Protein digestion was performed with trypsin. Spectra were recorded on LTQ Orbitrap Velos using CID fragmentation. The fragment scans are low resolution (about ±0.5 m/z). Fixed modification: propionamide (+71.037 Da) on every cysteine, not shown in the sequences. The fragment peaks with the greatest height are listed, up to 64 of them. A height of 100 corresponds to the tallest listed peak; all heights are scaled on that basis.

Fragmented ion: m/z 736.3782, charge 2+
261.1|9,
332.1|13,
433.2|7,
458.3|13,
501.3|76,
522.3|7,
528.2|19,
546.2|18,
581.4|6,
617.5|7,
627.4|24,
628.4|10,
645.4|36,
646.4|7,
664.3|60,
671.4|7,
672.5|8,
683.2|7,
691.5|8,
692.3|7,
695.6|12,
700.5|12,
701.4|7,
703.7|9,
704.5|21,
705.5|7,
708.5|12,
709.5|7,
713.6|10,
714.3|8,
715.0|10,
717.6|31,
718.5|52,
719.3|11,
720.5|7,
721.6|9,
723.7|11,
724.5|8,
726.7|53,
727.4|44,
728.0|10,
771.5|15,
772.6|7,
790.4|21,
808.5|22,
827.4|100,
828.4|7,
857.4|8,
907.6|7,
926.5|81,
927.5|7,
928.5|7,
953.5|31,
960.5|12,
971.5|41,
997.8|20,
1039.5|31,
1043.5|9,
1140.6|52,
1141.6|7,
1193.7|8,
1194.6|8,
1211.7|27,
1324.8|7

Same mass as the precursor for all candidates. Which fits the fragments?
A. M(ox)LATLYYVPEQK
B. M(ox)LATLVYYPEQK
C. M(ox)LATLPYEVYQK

M(ox)LATLVYYPEQK, listed as B. The b and y ion matches total 12 for A, 15 for B and 9 for C.

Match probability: 0.99
Peak assignments: 827.4 y6 | 926.5 y7 | 501.3 y4 | 664.3 y5 | 1140.6 y9 | 727.4 parent-H2O^2 | 971.5 b8 | 645.4 b6 | 1039.5 y8 | 953.5 b8-H2O | 1211.7 y10 | 627.4 b6-H2O | 808.5 b7 | 790.4 b7-H2O | 528.2 b5-H2O | 546.2 b5 | 332.1 b3 | 628.4 b6-H2O iso1 | 261.1 b2 | 1194.6 y10-NH3 | 1193.7 y10-H2O | 828.4 y6 iso1 | 433.2 b4 | 927.5 y7 iso1 | 617.5 a6 | 1324.8 y11 | 1141.6 y9 iso1